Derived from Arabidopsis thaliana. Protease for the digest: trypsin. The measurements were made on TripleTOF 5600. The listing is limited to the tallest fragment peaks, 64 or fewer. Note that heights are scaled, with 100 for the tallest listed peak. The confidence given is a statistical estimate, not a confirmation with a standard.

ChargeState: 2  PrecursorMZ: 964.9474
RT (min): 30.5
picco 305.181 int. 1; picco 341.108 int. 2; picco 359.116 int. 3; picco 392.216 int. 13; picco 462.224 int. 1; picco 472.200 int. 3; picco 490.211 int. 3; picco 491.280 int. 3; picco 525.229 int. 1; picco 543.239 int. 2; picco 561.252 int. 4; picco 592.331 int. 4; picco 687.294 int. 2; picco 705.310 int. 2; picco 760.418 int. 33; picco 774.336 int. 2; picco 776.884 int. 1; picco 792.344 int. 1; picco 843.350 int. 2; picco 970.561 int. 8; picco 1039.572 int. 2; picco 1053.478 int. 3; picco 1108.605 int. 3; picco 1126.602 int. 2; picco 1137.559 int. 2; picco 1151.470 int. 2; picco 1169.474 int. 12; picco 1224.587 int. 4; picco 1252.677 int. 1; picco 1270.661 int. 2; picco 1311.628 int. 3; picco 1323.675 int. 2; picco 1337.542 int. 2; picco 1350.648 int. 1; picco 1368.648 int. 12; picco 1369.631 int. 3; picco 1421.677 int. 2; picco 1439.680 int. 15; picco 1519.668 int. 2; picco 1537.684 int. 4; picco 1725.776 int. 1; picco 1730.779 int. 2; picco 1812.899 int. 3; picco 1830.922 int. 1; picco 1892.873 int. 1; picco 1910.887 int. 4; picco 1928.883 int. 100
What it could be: {"DSSSIAGSSS(+79.97)PIPATVSTGK": "99%"}
PTMs: phosphorylation on S10 | Molecular formula: C76H130N21O35P | Monoisotopic mass: 1927.8776 Da | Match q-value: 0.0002 | Order taken from the database: D1-S4, P11-I12, P13-A14, G19-K20
Peaks accounted for:
305.18 y3 +TGK
392.22 y4 +S
491.28 y5 +V
592.33 y6 +T
760.42 y8 +PA
970.56 y10 +PI
1137.56 y11 +S(+79.97)
1224.59 y12 +S
1311.63 y13 +S
1368.65 y14 +G
1439.68 y15 +A
776.88 y16++ +I
490.21 b5
561.25 b6 +A
705.31 b8 +GS
792.34 b9 +S
1169.47 b12 +S(+79.97)PI
1337.54 b14 +PA
1537.68 b16 +TV
1725.78 b18 +ST
1039.57 y11-H3PO4
1126.60 y12-H3PO4
1270.66 y14-H3PO4
1350.65 y14-H2O
1421.68 y15-H2O
359.12 b4-H2O
472.20 b5-H2O
543.24 b6-H2O
687.29 b8-H2O
774.34 b9-H2O
1151.47 b12-H2O
1519.67 b16-H2O
1928.88 prec